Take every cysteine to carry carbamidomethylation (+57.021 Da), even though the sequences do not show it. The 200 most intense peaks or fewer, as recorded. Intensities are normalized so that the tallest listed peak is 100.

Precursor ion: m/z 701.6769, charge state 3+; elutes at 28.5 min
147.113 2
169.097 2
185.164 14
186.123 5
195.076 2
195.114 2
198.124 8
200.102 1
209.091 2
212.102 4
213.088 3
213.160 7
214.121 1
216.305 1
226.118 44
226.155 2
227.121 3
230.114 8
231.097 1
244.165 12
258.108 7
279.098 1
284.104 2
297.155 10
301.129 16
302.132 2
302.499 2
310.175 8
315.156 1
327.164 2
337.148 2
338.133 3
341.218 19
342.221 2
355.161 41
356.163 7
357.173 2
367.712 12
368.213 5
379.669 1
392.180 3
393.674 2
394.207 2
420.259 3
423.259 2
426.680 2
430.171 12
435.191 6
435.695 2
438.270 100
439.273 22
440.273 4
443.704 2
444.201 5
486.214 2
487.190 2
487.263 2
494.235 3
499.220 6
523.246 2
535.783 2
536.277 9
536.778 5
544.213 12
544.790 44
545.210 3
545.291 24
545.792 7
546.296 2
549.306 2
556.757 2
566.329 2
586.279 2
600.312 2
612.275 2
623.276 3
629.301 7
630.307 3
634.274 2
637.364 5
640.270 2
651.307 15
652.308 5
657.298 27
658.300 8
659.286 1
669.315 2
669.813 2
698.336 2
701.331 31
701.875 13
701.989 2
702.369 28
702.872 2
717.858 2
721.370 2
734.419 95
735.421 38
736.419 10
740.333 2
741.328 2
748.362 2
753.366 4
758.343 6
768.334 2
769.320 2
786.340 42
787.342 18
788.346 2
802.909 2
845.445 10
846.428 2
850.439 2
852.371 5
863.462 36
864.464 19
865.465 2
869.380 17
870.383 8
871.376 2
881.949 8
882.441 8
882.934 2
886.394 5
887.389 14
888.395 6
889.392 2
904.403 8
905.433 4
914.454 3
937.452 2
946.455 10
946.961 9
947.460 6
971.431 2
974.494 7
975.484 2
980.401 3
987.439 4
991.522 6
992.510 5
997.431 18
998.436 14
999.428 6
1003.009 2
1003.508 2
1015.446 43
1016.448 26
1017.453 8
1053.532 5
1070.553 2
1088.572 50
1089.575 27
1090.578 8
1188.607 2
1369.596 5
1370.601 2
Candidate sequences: {"YHENLETQPQEPAQPPPK": 0.99}
Precursor mass error: +0.9 ppm
Order taken from the database: Y1-H2
Ions assigned: 147.113: y1 | 244.165: y2 | 341.218: y3 | 438.270: y4 | 566.329: y5 | 637.364: y6 | 734.419: y7 | 367.712: y7^2 | 863.462: y8 | 991.522: y9 | 1088.572: y10 | 544.790: y10^2 | 301.129: b2 | 430.171: b3 | 544.213: b4 | 657.298: b5 | 786.340: b6 | 393.674: b6^2 | 887.389: b7 | 444.201: b7^2 | 1015.446: b8 | 556.757: b9^2 | 1369.596: b11 | 226.155: y2-18 | 420.259: y4-18 | 549.306: y5-17 | 845.445: y8-18 | 846.428: y8-17 | 974.494: y9-17 | 487.263: y9-18^2 | 1070.553: y10-18 | 535.783: y10-18^2 | 536.277: y10-17^2 | 600.312: y11-17^2 | 640.270: b5-17 | 768.334: b6-18 | 769.320: b6-17 | 869.380: b7-18 | 435.191: b7-18^2 | 997.431: b8-18 | 499.220: b8-18^2 | 612.275: b10-17^2 | 629.301: a5 | 758.343: a6 | 169.097: PA internal | 195.114: PP internal | 198.124: QP-28 internal | 200.102: AQ internal | 212.102: TQ-18 internal | 213.088: ET-18 internal | 226.118: QP internal | 230.114: TQ internal | 231.097: ET internal | 258.108: QE internal | 297.155: PAQ internal | 327.164: TQP internal | 337.148: PQE-18 internal | 355.161: PQE internal | 394.207: PAQP internal | 494.235: HENL internal | 523.246: PQEPA internal | 651.307: PQEPAQ internal | 227.121: QP internal iso1 | 302.132: b2 iso1 | 342.221: y3 iso1 | 356.163: PQE internal iso1 | 368.213: y7^2 iso1 | 435.695: b7-18^2 iso1 | 439.273: y4 iso1 | 440.273: y4 iso2 | 536.778: y10-17^2 iso1 | 545.291: y10^2 iso1 | 545.792: y10^2 iso2 | 546.296: y10^2 iso3 | 630.307: a5 iso1 | 652.308: PQEPAQ internal iso1 | 658.300: b5 iso1 | 735.421: y7 iso1 | 736.419: y7 iso2 | 787.342: b6 iso1 | 788.346: b6 iso2 | 864.464: y8 iso1 | 865.465: y8 iso2 | 870.383: b7-18 iso1 | 888.395: b7 iso1 | 889.392: b7 iso2 | 998.436: b8-18 iso1 | 1016.448: b8 iso1 | 1017.453: b8 iso2 | 1089.575: y10 iso1 | 1090.578: y10 iso2 | 1370.601: b11 iso1

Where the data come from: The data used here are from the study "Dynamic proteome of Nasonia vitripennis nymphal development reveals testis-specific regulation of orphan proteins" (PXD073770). The sample comes from Nasonia vitripennis. The protease here was trypsin. Spectrometer: Q Exactive HF.